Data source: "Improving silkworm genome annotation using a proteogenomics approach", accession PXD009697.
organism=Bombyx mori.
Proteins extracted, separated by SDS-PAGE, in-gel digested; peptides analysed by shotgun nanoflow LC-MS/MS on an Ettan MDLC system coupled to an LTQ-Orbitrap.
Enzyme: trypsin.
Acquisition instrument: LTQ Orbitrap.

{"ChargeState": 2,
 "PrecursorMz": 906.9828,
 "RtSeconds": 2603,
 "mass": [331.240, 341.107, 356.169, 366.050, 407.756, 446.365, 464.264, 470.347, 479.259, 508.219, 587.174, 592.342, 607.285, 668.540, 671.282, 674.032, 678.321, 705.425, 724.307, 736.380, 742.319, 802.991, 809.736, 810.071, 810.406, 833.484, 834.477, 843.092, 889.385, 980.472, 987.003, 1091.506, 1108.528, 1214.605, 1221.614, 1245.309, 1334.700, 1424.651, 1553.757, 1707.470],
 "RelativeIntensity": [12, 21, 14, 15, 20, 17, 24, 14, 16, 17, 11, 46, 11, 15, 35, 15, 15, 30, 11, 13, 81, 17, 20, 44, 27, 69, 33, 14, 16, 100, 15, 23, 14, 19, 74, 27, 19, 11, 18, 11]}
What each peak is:
- 980.47: y8
- 1108.53: y9 +Q
- 1221.61: y10 +L
- 1334.70: y11 +I
- 736.38: y12^2 +H
- 479.26: b4
- 592.34: b5 +I
- 705.43: b6 +L
- 833.48: b7 +Q
- 1553.76: b13
- 1091.51: y9-NH3
Putative peptide: LLDHILQPTMFEDIK
Match confidence: 0.90
Formula: C83H133N19O24S; Backbone bonds with an ion: 6 of 14; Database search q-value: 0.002; Order not fixed by the main ion series: L1-D3, P8-D13, I14-K15